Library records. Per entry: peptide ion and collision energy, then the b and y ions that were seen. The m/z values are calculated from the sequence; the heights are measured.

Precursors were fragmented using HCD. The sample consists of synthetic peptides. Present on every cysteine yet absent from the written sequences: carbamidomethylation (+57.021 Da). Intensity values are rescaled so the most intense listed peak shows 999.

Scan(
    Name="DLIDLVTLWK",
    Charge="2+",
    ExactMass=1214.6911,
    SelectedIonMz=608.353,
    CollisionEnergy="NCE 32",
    data=[(147.113, 160, "y1"), (229.118, 999, "b2"), (333.192, 450, "y2"), (342.202, 160, "b3"), (446.276, 150, "y3"), (457.229, 150, "b4"), (547.324, 360, "y4"), (570.313, 30, "b5"), (646.392, 270, "y5"), (669.382, 10, "b6"), (759.476, 300, "y6"), (874.503, 779, "y7"), (987.587, 410, "y8")]
)

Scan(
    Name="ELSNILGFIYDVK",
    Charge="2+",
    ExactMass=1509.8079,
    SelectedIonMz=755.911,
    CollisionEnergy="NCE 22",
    data=[(147.113, 90, "y1"), (243.134, 120, "b2"), (246.181, 80, "y2"), (330.166, 40, "b3"), (361.208, 100, "y3"), (444.209, 120, "b4"), (524.271, 190, "y4"), (557.293, 380, "b5"), (591.332, 10, "y10 2+"), (634.848, 70, "y11 2+"), (637.356, 190, "y5"), (670.377, 190, "b6"), (691.390, 20, "y12 2+"), (727.398, 30, "b7"), (784.424, 130, "y6"), (841.445, 949, "y7"), (874.467, 50, "b8"), (954.529, 999, "y8"), (987.551, 50, "b9"), (1067.614, 110, "y9"), (1150.614, 20, "b10"), (1181.656, 90, "y10"), (1265.641, 30, "b11"), (1268.688, 220, "y11"), (1364.710, 40, "b12")]
)

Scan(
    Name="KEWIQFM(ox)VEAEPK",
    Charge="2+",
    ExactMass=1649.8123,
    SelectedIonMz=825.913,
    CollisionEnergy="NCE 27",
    data=[(147.113, 80, "y1"), (244.166, 999, "y2"), (258.145, 70, "b2"), (373.208, 60, "y3"), (444.245, 170, "y4"), (557.308, 130, "b4"), (573.288, 70, "y5"), (672.356, 40, "y6"), (685.367, 80, "b5"), (697.345, 50, "y11 2+"), (819.392, 80, "y7"), (832.435, 80, "b6"), (966.460, 170, "y8"), (979.471, 50, "b7"), (1078.539, 50, "b8"), (1094.519, 200, "y9"), (1207.582, 190, "b9"), (1278.619, 40, "b10"), (1393.682, 170, "y11"), (1407.661, 360, "b11"), (1522.725, 80, "y12")]
)

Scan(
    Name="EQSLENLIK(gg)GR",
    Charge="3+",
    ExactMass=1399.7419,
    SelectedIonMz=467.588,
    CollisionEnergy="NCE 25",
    data=[(175.119, 20, "y1"), (232.140, 300, "y2"), (237.643, 170, "y3 2+"), (258.108, 70, "b2"), (294.185, 220, "y4 2+"), (345.140, 10, "b3"), (350.727, 110, "y5 2+"), (407.748, 70, "y6 2+"), (458.225, 30, "b4"), (472.270, 190, "y7 2+"), (474.278, 999, "y3"), (528.812, 90, "y8 2+"), (572.328, 270, "y9 2+"), (587.267, 40, "b5"), (587.362, 619, "y4"), (700.446, 90, "y5"), (701.310, 120, "b6"), (814.489, 50, "y6"), (943.532, 50, "y7")]
)

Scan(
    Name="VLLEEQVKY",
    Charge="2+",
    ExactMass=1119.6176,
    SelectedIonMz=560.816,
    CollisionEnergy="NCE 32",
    data=[(182.081, 150, "y1"), (213.160, 739, "b2"), (310.176, 440, "y2"), (326.244, 60, "b3"), (409.245, 130, "y3"), (454.740, 40, "y7 2+"), (455.286, 10, "b4"), (511.282, 20, "y8 2+"), (537.303, 70, "y4"), (584.329, 20, "b5"), (666.346, 250, "y5"), (712.388, 80, "b6"), (795.388, 440, "y6"), (908.472, 999, "y7"), (1021.556, 230, "y8")]
)

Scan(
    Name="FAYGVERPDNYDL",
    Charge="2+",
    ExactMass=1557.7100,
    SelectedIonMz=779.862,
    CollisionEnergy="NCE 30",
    data=[(132.102, 130, "y1"), (219.113, 819, "b2"), (247.129, 300, "y2"), (439.198, 180, "b4"), (706.328, 90, "y12 2+"), (736.315, 220, "y6"), (823.410, 400, "b7"), (892.416, 160, "y7"), (1021.458, 629, "y8"), (1035.489, 170, "b9"), (1120.527, 380, "y9"), (1149.532, 230, "b10"), (1177.548, 999, "y10"), (1340.612, 619, "y11"), (1411.649, 110, "y12"), (1427.623, 130, "b12")]
)